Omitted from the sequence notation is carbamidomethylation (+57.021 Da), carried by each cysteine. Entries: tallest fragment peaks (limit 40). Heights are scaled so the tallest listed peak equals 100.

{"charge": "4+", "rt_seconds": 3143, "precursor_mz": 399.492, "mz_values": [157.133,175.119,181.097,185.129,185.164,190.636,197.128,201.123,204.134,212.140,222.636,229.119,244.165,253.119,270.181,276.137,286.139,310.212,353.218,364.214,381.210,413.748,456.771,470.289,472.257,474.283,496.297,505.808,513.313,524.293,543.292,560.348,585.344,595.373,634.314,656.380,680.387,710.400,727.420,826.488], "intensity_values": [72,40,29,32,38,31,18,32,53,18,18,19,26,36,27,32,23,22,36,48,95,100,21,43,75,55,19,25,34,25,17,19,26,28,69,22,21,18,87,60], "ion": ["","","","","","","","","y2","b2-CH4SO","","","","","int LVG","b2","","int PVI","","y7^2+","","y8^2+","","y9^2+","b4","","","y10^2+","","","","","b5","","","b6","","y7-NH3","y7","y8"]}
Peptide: M[Oxidation]KPVIALVGRPNVGK, near certain
Elemental formula: C71H127N21O18S
Explained intensity: 43%
Organism: Cupriavidus metallidurans
Neutral mass: 1593.939 Da

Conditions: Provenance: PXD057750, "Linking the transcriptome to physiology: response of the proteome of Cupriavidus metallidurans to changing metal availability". Derived from Cupriavidus metallidurans CH34. The sample: medium: Tris-buffered mineral salt medium with sodium gluconate. Proteolytic enzyme: trypsin. Note that the data were acquired on Orbitrap Exploris 480 with HCD fragmentation.